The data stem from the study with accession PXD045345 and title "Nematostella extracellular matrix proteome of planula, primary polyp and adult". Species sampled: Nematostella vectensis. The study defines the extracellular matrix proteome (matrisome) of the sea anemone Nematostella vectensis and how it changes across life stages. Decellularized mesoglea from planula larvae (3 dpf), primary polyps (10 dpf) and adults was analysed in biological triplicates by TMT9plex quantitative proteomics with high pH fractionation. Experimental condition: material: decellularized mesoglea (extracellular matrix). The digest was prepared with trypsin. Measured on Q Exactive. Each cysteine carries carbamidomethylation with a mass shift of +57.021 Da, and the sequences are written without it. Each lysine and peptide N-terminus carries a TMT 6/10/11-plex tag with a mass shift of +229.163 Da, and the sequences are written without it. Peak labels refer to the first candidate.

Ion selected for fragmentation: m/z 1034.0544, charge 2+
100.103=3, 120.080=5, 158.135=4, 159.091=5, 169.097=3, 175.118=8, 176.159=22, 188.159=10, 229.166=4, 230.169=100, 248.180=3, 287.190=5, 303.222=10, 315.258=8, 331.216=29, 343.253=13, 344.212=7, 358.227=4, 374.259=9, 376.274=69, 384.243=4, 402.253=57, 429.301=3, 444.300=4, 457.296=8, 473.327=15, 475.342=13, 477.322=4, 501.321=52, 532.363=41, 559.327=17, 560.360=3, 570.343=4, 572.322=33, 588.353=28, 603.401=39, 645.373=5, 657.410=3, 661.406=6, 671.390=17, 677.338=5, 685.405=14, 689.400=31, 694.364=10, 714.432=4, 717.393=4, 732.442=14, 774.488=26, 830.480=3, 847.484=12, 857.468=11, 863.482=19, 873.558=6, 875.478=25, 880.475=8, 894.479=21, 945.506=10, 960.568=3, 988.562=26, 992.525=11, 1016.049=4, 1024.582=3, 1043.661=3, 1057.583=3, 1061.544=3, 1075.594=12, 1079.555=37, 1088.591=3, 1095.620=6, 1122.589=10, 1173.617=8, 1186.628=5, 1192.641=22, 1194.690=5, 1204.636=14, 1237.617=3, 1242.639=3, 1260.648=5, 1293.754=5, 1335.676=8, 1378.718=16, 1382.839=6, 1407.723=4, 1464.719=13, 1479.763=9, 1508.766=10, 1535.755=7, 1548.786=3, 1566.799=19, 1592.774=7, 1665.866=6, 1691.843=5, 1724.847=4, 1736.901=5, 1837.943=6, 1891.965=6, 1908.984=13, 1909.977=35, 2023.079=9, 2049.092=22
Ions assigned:
* 230.169 = cleaved tag
* 689.400 = a5
* 894.479 = y8
* 559.327 = b3
* 343.253 = b1
* 694.364 = y6
* 945.506 = b7
* 1122.589 = y10
* 1508.766 = y14
* 315.258 = a1
* 1173.617 = b9
* 175.118 = y1
* 677.338 = y6-NH3
* 120.080 = imm(F)
* 1260.648 = b10
* 1724.847 = y16
* 717.393 = b5
* 444.300 = b2
* 1407.723 = y13
* 830.480 = b6
* 1237.617 = y11
* 1242.639 = b10-H2O
Peptide matches:
  LTDTGIDLDSIPAFGFR, fairly confident
Formula: C91[13C]4H148N21[15N]O29
Monoisotopic mass: 2066.0887 Da
Share of listed intensity explained: 22%
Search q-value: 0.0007
Protein's organism: Nematostella vectensis
Order not fixed by the main ion series: L8-D9, P12-F16